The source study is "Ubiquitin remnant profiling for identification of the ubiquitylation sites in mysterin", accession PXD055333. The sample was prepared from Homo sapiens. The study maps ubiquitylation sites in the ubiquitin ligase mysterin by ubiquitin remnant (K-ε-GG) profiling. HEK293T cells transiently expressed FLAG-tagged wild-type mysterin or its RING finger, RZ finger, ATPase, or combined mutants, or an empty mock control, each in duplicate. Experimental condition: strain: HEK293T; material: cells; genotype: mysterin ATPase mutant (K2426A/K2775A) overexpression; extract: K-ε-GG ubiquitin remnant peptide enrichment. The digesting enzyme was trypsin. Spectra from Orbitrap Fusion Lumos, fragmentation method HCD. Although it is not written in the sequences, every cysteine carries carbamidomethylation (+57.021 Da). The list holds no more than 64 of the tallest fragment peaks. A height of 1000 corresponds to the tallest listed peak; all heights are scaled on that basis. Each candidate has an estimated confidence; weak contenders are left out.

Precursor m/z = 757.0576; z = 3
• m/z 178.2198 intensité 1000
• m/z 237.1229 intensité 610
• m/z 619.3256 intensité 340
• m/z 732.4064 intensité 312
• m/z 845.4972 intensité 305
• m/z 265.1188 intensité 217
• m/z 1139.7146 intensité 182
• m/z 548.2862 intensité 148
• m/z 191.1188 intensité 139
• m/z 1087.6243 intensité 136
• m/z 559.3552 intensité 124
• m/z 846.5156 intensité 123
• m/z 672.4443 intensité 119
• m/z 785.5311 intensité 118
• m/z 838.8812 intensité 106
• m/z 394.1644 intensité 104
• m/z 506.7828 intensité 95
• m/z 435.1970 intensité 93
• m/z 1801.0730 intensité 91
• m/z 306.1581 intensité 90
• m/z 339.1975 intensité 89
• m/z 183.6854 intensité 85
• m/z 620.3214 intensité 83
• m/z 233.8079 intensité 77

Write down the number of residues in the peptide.
18 residues.

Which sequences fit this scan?
TYELTTDNMLK[GG]ILAIEMR
Confidence in the match: 99%

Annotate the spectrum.
y(2) 306.1581
y(3) 435.1970
y(4) 548.2862
y(5) 619.3256
y(6) 732.4064
y(7) 845.4972
y(8) 1087.6243
b(2) 265.1188
b(3) 394.1644
a(2) 237.1229

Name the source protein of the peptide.
E3 ubiquitin-protein ligase RNF213 (RNF213, Q63HN8), residues 2392 to 2409.

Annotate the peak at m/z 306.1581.
mz=306.1581; ion=y(2); description=the last 2 residues (MR), charge 1+